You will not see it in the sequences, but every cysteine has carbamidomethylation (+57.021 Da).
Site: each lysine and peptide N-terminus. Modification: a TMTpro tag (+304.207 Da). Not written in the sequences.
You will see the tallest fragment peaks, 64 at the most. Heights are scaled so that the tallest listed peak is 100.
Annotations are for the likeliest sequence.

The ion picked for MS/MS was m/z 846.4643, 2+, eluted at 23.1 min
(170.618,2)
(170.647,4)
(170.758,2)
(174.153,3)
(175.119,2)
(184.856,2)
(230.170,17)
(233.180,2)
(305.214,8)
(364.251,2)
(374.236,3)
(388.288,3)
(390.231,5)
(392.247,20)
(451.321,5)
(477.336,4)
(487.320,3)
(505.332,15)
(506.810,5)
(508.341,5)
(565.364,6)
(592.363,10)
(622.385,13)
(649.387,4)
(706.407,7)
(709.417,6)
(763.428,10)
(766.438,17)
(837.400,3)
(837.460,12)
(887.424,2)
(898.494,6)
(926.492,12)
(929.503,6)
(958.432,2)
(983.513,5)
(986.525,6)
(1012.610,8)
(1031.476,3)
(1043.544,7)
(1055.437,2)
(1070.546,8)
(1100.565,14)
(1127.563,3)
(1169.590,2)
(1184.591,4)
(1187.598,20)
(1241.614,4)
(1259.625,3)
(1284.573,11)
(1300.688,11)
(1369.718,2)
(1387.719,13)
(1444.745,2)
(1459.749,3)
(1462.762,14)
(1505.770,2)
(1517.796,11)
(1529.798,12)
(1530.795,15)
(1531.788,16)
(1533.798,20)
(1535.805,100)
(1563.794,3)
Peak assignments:
451.321 → y1 +K
508.341 → y2 +G
565.364 → y3 +G
622.385 → y4 +G
709.417 → y5 +S
766.438 → y6 +G
929.503 → y7 +Y
986.525 → y8 +G
1043.544 → y9 +G
1100.565 → y10 +G
1187.598 → y11 +S
1300.688 → y12 +I
392.247 → b1 +S
505.332 → b2 +I
592.363 → b3 +S
649.387 → b4 +G
706.407 → b5 +G
763.428 → b6 +G
926.492 → b7 +Y
983.513 → b8 +G
1070.546 → b9 +S
1127.563 → b10 +G
1184.591 → b11 +G
1241.614 → b12 +G
1169.590 → y11-18
487.320 → b2-18
364.251 → a1
477.336 → a2
898.494 → a7
837.460 → prec-18^2+
305.214 → whole tag
Candidate: SISGGGYGSGGGK (99%)
Mods: only the fixed ones; Monoisotopic mass: 1690.9135 Da; Bond coverage: 12 of 12; Species: Homo sapiens; Measured neutral mass: 1690.914 Da

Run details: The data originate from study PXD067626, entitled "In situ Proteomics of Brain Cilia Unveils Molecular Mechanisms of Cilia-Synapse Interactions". Material from Mus musculus was analysed. Sample details: extract: streptavidin-enriched biotinylated proteins; fraction: fraction 7. The sample was digested using trypsin. Fragmentation | HCD.